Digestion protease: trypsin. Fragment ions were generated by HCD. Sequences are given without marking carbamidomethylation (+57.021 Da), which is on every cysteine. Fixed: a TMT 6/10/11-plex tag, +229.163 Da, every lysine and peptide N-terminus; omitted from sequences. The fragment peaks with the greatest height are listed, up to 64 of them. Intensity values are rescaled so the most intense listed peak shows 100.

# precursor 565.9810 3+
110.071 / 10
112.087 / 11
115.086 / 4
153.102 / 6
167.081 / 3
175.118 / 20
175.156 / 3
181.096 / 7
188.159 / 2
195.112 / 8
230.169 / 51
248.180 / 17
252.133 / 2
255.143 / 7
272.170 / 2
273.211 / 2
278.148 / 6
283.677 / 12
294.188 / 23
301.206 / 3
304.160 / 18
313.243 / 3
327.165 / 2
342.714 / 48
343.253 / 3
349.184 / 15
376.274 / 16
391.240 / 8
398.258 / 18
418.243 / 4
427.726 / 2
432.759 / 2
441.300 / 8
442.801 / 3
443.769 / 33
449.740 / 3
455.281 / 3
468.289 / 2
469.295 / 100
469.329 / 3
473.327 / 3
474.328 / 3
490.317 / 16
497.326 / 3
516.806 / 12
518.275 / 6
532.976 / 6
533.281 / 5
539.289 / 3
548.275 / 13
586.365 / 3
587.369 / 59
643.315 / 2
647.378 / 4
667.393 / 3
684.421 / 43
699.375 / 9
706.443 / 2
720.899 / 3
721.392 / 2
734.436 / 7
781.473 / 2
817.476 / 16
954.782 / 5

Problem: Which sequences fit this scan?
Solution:
#1 PAAPPAT[Phospho]PPPNK (secure, 99%)

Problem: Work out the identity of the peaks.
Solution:
int(PP) 195.112
intact tag 230.169
y3(2+) 294.188
y4(2+) 342.714
y1 376.274
y5(2+) 391.240
b2 398.258
y6-H3PO4(2+) 432.759
a3 441.300
b3 469.295
y2 490.317
y8-H3PO4(2+) 516.806
y3 587.369
y4-NH3 667.393
y4 684.421
a6 706.443
b6 734.436
y5 781.473
b7-H3PO4 817.476